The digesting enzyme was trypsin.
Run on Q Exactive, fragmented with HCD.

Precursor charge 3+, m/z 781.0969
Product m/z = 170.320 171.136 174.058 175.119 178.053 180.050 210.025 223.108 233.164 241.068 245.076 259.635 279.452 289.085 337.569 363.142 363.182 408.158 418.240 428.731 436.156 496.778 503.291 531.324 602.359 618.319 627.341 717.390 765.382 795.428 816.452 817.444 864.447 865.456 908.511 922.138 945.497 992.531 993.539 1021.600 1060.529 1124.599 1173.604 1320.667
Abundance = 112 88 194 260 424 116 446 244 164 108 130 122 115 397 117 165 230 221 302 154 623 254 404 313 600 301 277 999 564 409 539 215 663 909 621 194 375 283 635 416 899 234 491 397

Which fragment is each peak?
175.119 y1
245.076 internal DE
418.240 y4
531.324 y5
602.359 y6
627.341 b6
717.390 y7
795.428 b8
816.452 y8
908.511 b9
945.497 y9
1021.600 b10
1060.529 y10
1173.604 y11
1320.667 y12

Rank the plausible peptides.
LAKENAPAIIFIDEVDAIATAR, 0.99

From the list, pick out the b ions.
b6, b8, b9 and b10.

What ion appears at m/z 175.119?
m/z 175.119 is identified as y1, representing the last residue (R), charge 1+.

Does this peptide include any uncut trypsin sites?
1, located after K3.